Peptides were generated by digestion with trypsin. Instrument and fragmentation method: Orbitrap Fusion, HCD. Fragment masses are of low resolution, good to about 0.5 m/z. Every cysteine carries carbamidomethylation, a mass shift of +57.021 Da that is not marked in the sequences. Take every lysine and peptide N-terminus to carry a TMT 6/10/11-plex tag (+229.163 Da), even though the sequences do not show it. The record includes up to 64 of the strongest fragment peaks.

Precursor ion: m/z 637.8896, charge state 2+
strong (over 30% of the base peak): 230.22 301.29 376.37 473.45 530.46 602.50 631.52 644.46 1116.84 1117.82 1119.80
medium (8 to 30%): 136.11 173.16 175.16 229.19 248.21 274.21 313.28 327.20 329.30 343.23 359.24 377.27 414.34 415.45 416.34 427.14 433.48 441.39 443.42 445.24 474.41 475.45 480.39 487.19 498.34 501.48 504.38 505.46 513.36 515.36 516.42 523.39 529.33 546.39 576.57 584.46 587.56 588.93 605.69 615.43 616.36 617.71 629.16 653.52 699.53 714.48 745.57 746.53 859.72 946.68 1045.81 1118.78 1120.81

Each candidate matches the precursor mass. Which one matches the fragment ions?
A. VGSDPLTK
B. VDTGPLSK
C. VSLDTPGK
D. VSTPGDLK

C, i.e. VSLDTPGK. Matching the b and y ions to the spectrum gives 5 for A, 8 for B, 13 for C and 6 for D.

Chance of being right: 99%
Fragment ions: [(301.29, "a1"), (329.30, "b1"), (376.37, "y1"), (377.27, "y1 isotope"), (416.34, "b2"), (433.48, "y2"), (501.48, "a3"), (513.36, "y3-NH3"), (529.33, "b3"), (530.46, "y3"), (629.16, "prec-H2O++"), (631.52, "y4"), (644.46, "b4"), (745.57, "b5"), (746.53, "y5"), (859.72, "y6"), (946.68, "y7")]